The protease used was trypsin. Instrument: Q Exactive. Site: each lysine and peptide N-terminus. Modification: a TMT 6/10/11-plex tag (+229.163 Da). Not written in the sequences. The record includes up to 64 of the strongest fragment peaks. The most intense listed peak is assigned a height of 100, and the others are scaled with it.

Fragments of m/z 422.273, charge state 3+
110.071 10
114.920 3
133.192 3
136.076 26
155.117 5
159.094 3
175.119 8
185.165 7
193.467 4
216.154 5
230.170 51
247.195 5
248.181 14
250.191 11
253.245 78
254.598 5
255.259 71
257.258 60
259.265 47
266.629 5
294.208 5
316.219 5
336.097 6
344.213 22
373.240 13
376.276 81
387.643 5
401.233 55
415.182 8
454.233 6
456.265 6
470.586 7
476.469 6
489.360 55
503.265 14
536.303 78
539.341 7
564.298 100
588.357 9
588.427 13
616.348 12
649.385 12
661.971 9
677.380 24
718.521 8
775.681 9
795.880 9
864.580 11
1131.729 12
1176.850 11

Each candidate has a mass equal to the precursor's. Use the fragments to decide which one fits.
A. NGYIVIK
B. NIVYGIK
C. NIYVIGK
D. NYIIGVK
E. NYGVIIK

The peptide is NGYIVIK (A). Matched b and y ions per candidate: 8 for A, 3 for B, 2 for C, 2 for D and 4 for E.

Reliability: firm
Identified fragments:
ion	m/z
b3	564.298
y1	376.276
a3	536.303
b2	401.233
y2	489.360
whole tag	230.170
immonium Y	136.076
b4	677.380
b1	344.213
a2	373.240
y3	588.427
a4	649.385
y5	864.580
a1	316.219